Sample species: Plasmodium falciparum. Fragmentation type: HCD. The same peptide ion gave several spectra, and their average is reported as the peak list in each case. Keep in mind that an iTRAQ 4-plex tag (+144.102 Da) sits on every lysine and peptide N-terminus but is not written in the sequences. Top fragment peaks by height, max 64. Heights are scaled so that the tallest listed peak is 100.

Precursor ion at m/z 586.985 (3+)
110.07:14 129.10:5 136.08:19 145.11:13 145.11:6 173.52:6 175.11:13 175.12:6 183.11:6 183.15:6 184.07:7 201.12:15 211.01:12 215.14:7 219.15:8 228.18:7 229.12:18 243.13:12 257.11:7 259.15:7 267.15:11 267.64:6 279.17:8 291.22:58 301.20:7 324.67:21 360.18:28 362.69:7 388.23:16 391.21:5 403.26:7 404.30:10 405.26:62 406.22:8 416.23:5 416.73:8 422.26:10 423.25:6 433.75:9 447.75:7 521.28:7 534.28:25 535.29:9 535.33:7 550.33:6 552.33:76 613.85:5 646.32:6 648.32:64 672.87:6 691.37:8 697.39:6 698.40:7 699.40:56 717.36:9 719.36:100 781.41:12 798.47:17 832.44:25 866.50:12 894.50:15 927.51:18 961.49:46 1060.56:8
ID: NFQNAIEVFFNK (99%)
Bonds covered: 11 of 11
Stretches of unproven order: none
Annotated peaks:
291.22 → y1
405.26 → y2
552.33 → y3
699.40 → y4
798.47 → y5
927.51 → y6
259.15 → b1
406.22 → b2
534.28 → b3
648.32 → b4
719.36 → b5
832.44 → b6
961.49 → b7
1060.56 → b8
388.23 → y2-17
691.37 → a5
201.12 → internal EV-28
215.14 → internal IE-28
229.12 → internal EV
243.13 → internal IE
145.11 → whole tag
535.29 → b3 iso1